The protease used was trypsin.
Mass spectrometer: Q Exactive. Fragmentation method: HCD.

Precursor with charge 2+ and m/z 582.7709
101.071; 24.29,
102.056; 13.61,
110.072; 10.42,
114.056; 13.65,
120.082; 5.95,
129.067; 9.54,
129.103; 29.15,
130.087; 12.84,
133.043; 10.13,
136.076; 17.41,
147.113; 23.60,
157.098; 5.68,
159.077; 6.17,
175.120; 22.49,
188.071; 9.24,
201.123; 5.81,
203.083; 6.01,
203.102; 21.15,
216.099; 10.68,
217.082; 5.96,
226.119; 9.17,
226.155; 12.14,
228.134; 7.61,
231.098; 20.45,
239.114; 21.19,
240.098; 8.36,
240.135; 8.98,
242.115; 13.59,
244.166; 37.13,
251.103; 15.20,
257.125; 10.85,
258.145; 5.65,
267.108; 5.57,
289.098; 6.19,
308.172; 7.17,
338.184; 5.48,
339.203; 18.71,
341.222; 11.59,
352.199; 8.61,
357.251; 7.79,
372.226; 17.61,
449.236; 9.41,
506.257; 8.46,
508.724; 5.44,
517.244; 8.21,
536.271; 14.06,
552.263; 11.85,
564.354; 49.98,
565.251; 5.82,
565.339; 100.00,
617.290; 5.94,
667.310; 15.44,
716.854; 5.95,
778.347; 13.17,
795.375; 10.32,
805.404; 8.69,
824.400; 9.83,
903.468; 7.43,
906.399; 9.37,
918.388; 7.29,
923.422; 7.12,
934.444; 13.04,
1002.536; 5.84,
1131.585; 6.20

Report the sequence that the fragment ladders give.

Precursor at m/z 582.7709 and 2+, hence neutral mass 1163.527 Da.

y ions in order from the C-terminus, measured from water plus a proton (19.018):
y1 147.113: +128.095 = K
y 449.236: +302.123 = an unassigned stretch
y 536.271: +87.035 = S
y 667.310: +131.039 = M
y 795.375: +128.065 = Q
y 923.422: +128.047 = Q
Step from the final y ion to the whole peptide (MH+): 241.11 = an unassigned stretch

b-ion series, N-terminus onward, starting at 1.007 (a proton):
b1 114.056: +113.049 = A with the terminal +42.01
b2 242.115: +128.059 = Q

From these steps alone: [+42.0106]-AQQQMS{302.123}K.

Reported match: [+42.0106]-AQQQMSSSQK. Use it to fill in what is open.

302.123 Da is SSQ, whose residues add up to 302.123.
The peptide's calculated mass is 1163.524 Da.

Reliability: 99%
Explained peaks:
101.071,immonium Q
114.056,b1+
129.103,y1-H2O+
130.087,y1-NH3+
147.113,y1+
242.115,b2+
258.145,y2-NH3+
449.236,y4+
517.244,y9-H2O++
536.271,y5+
667.310,y6+
778.347,y7-NH3+
795.375,y7+
906.399,y8-NH3+
923.422,y8+